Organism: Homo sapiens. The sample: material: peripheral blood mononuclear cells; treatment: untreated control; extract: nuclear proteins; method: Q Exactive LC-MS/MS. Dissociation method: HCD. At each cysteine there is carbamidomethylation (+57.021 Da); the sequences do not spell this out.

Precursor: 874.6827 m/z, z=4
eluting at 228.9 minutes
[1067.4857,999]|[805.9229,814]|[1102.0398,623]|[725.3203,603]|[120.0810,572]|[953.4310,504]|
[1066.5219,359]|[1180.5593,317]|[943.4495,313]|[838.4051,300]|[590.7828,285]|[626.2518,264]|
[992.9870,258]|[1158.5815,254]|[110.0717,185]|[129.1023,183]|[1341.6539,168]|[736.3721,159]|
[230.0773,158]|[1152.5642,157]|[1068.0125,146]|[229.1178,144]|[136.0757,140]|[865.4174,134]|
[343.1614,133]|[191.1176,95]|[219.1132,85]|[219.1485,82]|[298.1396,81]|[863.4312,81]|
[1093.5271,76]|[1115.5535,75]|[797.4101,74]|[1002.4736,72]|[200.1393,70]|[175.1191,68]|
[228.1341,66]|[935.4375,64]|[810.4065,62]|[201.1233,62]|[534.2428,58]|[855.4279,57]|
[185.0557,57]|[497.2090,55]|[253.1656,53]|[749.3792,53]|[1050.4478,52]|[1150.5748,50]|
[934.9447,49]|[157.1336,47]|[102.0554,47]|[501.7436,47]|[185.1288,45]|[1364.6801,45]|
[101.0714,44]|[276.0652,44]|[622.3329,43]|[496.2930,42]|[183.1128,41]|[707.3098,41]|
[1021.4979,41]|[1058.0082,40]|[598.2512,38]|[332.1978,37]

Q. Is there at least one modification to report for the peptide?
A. Yes, as follows: cyclisation to pyroglutamate on the N-terminus.

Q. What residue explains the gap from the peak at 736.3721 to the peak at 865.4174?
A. That is a gap of 129.0453, so it matches glutamate (E) (residue mass 129.0426).

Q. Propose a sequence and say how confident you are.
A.
#1 (pyro)-QNRDEVLDNLLAFVCDIRPEIHENYRING (confidence 99%)

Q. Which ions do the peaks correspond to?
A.
| m/z | ion |
|---|---|
| 622.3329 | y5+ |
| 736.3721 | y6+ |
| 865.4174 | y7+ |
| 1002.4736 | y8+ |
| 501.7436 | y8++ |
| 1115.5535 | y9+ |
| 1341.6539 | y11+ |
| 749.3792 | y12++ |
| 863.4312 | y14++ |
| 992.9870 | y16++ |
| 1066.5219 | y17++ |
| 1102.0398 | y18++ |
| 1158.5815 | y19++ |
| 497.2090 | b4+ |
| 626.2518 | b5+ |
| 725.3203 | b6+ |
| 838.4051 | b7+ |
| 953.4310 | b8+ |
| 1067.4857 | b9+ |
| 534.2428 | b9++ |
| 1180.5593 | b10+ |
| 590.7828 | b10++ |
| 1364.6801 | b12+ |
| 943.4495 | b16++ |
| 1058.0082 | y17-NH3++ |
| 1093.5271 | y18-NH3++ |
| 707.3098 | b6-H2O+ |
| 1050.4478 | b9-NH3+ |
| 810.4065 | a7+ |
| 1152.5642 | a10+ |
| 157.1336 | int LA-CO |
| 185.1288 | int LA |
| 191.1176 | int AF-CO |
| 200.1393 | int NL-CO |
| 201.1233 | int EV-CO |
| 219.1132 | int AF |
| 228.1341 | int NL |
| 229.1178 | int EV |
| 230.0773 | int DN |
| 276.0652 | int CD |
| 332.1978 | int LAF |
| 343.1614 | int LDN |
| 101.0714 | imm Q |
| 102.0554 | imm E |
| 110.0717 | imm H |
| 120.0810 | imm F |
| 136.0757 | imm Y |

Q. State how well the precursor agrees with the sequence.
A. The computed m/z is 874.6823; the error is therefore +0.5 ppm.